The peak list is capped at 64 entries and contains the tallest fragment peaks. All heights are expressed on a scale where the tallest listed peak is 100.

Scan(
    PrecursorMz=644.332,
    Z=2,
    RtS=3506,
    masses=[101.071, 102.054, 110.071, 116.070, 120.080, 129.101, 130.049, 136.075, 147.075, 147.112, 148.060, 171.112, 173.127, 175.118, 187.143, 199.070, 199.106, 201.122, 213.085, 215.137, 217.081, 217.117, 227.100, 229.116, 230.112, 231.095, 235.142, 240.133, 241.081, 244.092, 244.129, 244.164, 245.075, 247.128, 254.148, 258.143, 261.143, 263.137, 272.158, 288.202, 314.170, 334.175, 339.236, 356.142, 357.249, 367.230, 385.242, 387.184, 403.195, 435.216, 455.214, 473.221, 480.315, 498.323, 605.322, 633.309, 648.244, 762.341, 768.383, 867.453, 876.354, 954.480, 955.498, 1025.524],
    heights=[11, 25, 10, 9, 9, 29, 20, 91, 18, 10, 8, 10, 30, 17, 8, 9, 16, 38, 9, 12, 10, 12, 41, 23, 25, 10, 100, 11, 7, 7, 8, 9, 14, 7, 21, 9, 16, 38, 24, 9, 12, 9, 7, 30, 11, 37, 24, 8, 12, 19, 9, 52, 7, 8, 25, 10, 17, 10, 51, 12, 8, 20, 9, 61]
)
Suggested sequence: YVASVYGLSGSGK
Reliability: 99%
Chemical formula: C58H90N14O19
Calculated monoisotopic mass: 1286.6507 Da
Backbone bonds with an ion: 7 of 12
Protein: phosphoenolpyruvate carboxykinase (ATP) (GXM18_05225, A0ABX6J4J0)
Residues: 264-276
Residues whose order the peaks leave open: Y1-V2, G7-L8, S9-G12
Peak assignments:
y(1)-H2O: 129.101
Imm-Y: 136.075
y(1): 147.112
a(2): 235.142
internal VAS-H2O: 240.133
internal VAS: 258.143
b(2): 263.137
b(3): 334.175
b(4)-H2O: 403.195
y(5): 435.216
y(7): 605.322
y(8): 768.383
y(9): 867.453
y(10): 954.480
y(11): 1025.524

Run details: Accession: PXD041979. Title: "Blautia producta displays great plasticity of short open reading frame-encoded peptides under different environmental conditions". Species: Blautia producta ATCC 27340 = DSM 2950. Conditions of this sample: strain: DSM 2950; genome: CP039126; material: cells; time: exponential phase; medium: YCFA; extract: low-molecular-weight fraction, basic depletion (ACN/TEAB). Digestion of the proteins employed trypsin. For these spectra the fragmentation method was HCD.